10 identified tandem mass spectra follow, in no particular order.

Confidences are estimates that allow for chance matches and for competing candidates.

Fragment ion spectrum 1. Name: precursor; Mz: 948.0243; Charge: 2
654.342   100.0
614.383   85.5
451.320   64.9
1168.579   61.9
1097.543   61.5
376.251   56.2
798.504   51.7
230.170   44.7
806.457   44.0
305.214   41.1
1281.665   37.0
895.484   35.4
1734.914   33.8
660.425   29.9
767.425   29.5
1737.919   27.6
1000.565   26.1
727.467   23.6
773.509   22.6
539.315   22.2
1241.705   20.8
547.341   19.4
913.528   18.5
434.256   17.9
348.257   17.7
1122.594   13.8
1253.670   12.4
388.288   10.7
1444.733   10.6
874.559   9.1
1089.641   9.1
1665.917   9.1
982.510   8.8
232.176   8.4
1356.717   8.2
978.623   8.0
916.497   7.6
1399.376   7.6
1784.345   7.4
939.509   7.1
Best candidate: [TMTpro]-AYDLQSDAIYK[TMTpro]
Estimated confidence: 99%
Calculated monoisotopic mass: 1894.0333 Da | Error: +0.4 ppm
Peaks accounted for: 305.214: whole tag | 348.257: a1 | 376.251: b1 | 451.320: y1 | 539.315: b2 | 614.383: y2 | 654.342: b3 | 727.467: y3 | 767.425: b4 | 798.504: y4 | 895.484: b5 | 913.528: y5 | 939.509: parent-NH3^2+ | 982.510: b6 | 1000.565: y6 | 1097.543: b7 | 1168.579: b8 | 1241.705: y8 | 1253.670: a9 | 1281.665: b9 | 1444.733: b10

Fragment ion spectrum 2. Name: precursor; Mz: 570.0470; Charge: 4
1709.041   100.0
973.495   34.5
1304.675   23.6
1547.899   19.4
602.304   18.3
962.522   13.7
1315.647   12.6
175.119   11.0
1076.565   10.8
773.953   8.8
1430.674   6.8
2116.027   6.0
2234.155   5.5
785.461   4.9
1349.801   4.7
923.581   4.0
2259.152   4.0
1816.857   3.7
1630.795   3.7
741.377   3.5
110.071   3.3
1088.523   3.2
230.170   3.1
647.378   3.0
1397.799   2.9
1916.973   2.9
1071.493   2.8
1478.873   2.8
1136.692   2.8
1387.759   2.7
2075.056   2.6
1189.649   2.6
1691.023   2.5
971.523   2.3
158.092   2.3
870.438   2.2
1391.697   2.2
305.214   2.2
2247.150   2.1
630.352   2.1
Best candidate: [TMTpro]-RGESLDNLDSQRPGSWR
Estimated confidence: 99%
Calculated monoisotopic mass: 2276.1582 Da | Error: +0.3 ppm
Peaks accounted for: 158.092: y1-NH3 | 175.119: y1 | 305.214: whole tag | 602.304: y5 | 630.352: b3-NH3 | 647.378: b3 | 741.377: y6-NH3 | 962.522: b6 | 973.495: y8 | 1071.493: y9-NH3 | 1076.565: b7 | 1088.523: y9 | 1189.649: b8 | 1304.675: b9 | 1315.647: y11 | 1391.697: b10 | 1430.674: y12 | 1630.795: y14 | 1816.857: y16 | 1916.973: b15

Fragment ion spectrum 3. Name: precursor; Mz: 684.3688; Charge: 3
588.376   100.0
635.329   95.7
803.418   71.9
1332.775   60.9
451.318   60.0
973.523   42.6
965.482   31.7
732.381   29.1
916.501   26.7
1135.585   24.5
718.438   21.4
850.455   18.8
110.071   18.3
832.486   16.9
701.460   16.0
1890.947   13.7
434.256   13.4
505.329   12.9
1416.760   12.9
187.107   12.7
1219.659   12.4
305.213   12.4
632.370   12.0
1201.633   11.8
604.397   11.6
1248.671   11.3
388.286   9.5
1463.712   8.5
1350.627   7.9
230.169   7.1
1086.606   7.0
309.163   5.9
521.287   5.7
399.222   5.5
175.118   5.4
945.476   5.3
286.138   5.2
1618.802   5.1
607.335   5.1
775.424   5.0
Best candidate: [+304.2071]-ESNPALGIDC[+45.9877]LHK[+304.2071]
Estimated confidence: 90%
Peaks accounted for: 110.071: imm(H) | 286.138: int. GID | 305.213: whole tag | 399.222: int. LGID | 434.256: b1 | 451.318: y1 | 521.287: b2 | 588.376: y2 | 607.335: a3 | 635.329: b3 | 701.460: y3 | 732.381: b4 | 775.424: a5 | 803.418: b5 | 850.455: y4 | 916.501: b6 | 965.482: y5 | 973.523: b7 | 1086.606: b8 | 1135.585: y7 | 1201.633: b9 | 1248.671: y8 | 1350.627: b10 | 1416.760: y10 | 1463.712: b11

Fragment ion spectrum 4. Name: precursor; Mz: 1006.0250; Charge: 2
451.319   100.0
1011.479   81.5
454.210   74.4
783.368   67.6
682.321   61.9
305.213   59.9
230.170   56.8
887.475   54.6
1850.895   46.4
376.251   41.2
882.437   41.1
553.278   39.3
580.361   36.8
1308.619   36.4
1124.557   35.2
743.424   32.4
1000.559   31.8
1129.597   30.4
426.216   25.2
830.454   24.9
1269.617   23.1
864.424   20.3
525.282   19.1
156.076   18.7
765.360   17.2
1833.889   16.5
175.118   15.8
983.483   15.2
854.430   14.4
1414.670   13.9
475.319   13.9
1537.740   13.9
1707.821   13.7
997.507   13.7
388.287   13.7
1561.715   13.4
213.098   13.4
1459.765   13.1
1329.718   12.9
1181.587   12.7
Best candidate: [+304.2071]-C[+45.9877]VETVELGSYEK[+304.2071]
Estimated confidence: 90%
Peaks accounted for: 305.213: whole tag | 426.216: a1 | 451.319: y1 | 454.210: b1 | 525.282: a2 | 553.278: b2 | 580.361: y2 | 682.321: b3 | 743.424: y3 | 765.360: b4-H2O | 783.368: b4 | 830.454: y4 | 864.424: b5-H2O | 882.437: b5 | 887.475: y5 | 983.483: a6 | 997.507: parent-NH3^2+ | 1000.559: y6 | 1011.479: b6 | 1124.557: b7 | 1129.597: y7 | 1181.587: b8 | 1329.718: y9

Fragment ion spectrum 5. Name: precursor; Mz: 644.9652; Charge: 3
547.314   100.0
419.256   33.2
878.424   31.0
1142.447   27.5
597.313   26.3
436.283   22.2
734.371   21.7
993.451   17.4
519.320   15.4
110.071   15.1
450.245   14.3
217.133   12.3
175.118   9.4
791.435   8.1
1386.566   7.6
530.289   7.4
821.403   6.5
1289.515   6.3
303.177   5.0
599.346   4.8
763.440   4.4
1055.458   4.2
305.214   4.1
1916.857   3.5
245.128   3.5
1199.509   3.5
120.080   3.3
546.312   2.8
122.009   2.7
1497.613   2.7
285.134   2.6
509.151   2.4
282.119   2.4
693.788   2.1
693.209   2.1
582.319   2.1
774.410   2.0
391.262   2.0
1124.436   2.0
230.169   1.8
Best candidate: [+304.2071]-NQPFC[+45.9877]DGSHFFQR
Estimated confidence: 90%
Peaks accounted for: 110.071: imm(H) | 120.080: imm(F) | 175.118: y1 | 217.133: int. PF-CO | 245.128: int. PF | 282.119: int. GSH | 285.134: int. HF | 303.177: y2 | 305.214: whole tag | 391.262: a1 | 419.256: b1 | 450.245: y3 | 509.151: int. PFC[+45.9877]D | 519.320: a2 | 530.289: b2-NH3 | 547.314: b2 | 597.313: y4 | 693.788: y11^2+ | 734.371: y5 | 763.440: a4 | 774.410: b4-NH3 | 791.435: b4 | 821.403: y6 | 878.424: y7 | 993.451: y8 | 1055.458: b6 | 1124.436: y9-H2O | 1142.447: y9 | 1199.509: b8 | 1289.515: y10 | 1386.566: y11 | 1497.613: y12-NH3

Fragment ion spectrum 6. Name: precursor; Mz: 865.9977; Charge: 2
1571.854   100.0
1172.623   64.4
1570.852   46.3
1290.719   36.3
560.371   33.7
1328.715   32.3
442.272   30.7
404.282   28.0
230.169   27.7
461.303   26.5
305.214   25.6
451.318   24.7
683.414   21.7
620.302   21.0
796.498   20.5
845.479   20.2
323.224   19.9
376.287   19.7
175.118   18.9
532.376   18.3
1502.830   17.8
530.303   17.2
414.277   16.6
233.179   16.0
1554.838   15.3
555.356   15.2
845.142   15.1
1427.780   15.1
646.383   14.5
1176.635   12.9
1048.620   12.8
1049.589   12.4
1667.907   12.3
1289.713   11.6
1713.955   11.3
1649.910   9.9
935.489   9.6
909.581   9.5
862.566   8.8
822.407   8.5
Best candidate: [TMTpro]-HLQIIYEINQR
Estimated confidence: 99%
Calculated monoisotopic mass: 1729.9800 Da | Error: +0.5 ppm
Peaks accounted for: 175.118: y1 | 305.214: whole tag | 414.277: a1 | 442.272: b1 | 530.303: y4 | 555.356: b2 | 683.414: b3 | 796.498: b4 | 822.407: y6 | 909.581: b5 | 935.489: y7 | 1176.635: y9 | 1289.713: y10

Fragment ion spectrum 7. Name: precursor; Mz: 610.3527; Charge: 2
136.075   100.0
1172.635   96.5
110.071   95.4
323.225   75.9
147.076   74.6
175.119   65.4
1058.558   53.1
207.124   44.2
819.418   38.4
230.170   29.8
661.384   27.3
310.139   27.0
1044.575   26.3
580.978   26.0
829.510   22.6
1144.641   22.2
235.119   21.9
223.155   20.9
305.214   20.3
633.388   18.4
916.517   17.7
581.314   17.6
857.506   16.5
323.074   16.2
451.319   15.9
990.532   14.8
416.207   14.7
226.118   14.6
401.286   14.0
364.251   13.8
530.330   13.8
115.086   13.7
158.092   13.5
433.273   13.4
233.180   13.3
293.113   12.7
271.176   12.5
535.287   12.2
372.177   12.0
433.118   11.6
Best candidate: [TMTpro]-QQEEILR
Estimated confidence: 90%
Calculated monoisotopic mass: 1218.6893 Da | Error: +1.3 ppm
Peaks accounted for: 158.092: y1-NH3 | 175.119: y1 | 271.176: y2-NH3 | 305.214: whole tag | 401.286: y3 | 433.273: b1 | 530.330: y4 | 819.418: b4

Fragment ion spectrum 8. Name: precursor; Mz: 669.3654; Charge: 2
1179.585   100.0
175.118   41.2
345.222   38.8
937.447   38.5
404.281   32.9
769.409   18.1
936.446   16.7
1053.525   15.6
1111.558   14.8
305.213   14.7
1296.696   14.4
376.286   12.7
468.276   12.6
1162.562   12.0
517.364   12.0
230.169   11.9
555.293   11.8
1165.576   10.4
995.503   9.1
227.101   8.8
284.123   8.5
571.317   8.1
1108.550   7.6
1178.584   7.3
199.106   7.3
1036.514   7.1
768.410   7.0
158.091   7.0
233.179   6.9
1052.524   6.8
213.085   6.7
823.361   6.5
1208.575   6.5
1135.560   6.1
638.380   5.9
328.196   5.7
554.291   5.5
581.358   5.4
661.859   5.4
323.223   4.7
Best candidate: [+304.2071]-VLC[+45.9877]TPEGIR
Estimated confidence: 90%
Peaks accounted for: 158.091: y1-NH3 | 175.118: y1 | 284.123: int. PEG | 305.213: whole tag | 328.196: y3-NH3 | 345.222: y3 | 376.286: a1 | 404.281: b1 | 517.364: b2 | 554.291: y5-NH3 | 571.317: y5

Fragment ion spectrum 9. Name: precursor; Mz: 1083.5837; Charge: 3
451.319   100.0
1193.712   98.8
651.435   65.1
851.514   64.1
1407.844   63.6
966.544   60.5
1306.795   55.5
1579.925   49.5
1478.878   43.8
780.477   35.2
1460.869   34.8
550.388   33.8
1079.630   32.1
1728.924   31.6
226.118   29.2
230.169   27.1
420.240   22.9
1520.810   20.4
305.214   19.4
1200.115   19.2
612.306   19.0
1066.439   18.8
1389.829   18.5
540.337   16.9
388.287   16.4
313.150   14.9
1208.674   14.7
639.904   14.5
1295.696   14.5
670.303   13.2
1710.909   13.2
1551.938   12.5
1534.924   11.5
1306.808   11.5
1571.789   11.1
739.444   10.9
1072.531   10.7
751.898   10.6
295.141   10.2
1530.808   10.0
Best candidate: [+304.2071]-DK[+304.2071]GGINLTATC[+45.9877]PQSELDAETVK[+304.2071]
Estimated confidence: 90%
Peaks accounted for: 226.118: int. PQ | 295.141: int. PQS-H2O | 305.214: whole tag | 313.150: int. PQS | 420.240: b1 | 451.319: y1 | 540.337: b5^2+ | 550.388: y2 | 651.435: y3 | 670.303: int. PQSELD | 751.898: y11-H2O^2+ | 780.477: y4 | 851.514: y5 | 966.544: y6 | 1079.630: y7 | 1193.712: b6 | 1208.674: y8 | 1295.696: y9 | 1306.795: b7 | 1389.829: b8-H2O | 1407.844: b8 | 1460.869: b9-H2O | 1478.878: b9 | 1520.810: y11 | 1551.938: a10 | 1579.925: b10 | 1710.909: b11-H2O | 1728.924: b11

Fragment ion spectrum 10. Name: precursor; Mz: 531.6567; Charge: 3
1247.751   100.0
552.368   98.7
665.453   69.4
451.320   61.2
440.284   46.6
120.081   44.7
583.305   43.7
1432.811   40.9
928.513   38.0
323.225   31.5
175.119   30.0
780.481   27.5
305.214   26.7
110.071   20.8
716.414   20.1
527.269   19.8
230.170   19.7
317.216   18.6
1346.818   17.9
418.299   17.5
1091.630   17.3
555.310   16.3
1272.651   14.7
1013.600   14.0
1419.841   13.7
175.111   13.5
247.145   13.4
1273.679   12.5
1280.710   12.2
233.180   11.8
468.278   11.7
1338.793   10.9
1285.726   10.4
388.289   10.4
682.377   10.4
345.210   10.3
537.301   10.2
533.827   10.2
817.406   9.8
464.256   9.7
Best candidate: [TMTpro]-VFYVDTLK[TMTpro]
Estimated confidence: 90%
Calculated monoisotopic mass: 1591.9471 Da | Error: +0.7 ppm
Peaks accounted for: 120.081: imm(F) | 305.214: whole tag | 451.320: y1 | 665.453: y3 | 780.481: y4 | 928.513: b5

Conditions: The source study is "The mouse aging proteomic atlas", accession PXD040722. Source species: Mus musculus. The peptides result from digestion with trypsin. Mass spectrometer: Orbitrap Fusion Lumos.